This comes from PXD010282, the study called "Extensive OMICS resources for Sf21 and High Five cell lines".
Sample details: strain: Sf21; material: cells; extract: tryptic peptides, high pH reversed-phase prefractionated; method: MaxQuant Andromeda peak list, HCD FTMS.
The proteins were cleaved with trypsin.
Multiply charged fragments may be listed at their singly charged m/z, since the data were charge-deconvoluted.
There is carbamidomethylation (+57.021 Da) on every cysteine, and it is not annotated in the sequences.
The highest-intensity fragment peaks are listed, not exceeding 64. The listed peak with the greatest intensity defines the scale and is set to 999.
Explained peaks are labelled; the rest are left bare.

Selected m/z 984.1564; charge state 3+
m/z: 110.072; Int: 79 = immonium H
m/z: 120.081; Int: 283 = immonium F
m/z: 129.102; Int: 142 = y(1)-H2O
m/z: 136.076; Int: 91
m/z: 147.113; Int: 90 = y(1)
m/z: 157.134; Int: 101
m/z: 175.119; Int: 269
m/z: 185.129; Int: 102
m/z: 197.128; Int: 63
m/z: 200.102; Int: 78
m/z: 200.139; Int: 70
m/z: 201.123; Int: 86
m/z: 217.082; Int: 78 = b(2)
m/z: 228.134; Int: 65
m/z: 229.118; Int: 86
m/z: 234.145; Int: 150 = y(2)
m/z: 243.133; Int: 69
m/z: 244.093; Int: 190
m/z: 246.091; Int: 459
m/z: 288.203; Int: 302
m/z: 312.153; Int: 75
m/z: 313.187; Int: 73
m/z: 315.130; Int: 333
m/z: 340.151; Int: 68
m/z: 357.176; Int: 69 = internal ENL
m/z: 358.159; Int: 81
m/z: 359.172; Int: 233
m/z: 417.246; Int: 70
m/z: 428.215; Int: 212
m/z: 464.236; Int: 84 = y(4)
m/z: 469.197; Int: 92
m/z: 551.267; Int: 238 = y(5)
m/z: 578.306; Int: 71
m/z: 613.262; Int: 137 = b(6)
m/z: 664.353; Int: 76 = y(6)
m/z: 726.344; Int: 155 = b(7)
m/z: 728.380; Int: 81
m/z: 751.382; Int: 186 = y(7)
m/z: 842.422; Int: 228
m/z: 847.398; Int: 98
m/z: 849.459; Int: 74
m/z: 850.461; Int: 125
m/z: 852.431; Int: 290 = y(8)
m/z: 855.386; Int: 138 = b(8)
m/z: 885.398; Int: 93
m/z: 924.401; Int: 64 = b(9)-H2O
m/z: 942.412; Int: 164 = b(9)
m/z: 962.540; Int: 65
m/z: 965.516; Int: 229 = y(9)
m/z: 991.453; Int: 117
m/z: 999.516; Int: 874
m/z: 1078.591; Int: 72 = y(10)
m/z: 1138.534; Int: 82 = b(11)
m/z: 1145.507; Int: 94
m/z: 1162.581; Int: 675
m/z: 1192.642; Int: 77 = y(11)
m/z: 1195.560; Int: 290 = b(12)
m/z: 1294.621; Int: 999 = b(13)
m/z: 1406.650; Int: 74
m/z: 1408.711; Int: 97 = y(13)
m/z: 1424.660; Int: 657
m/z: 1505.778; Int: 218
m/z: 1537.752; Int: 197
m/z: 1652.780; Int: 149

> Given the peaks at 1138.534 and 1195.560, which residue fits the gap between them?
The gap comes to 57.026. The residue that fits is glycine (G), residue mass 57.021.

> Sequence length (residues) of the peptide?
The peptide has 28 residues.

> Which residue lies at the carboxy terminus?
K = lysine.

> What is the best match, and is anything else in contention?
TDASTHIESPVGVFTSENLLTSISTESK (99%)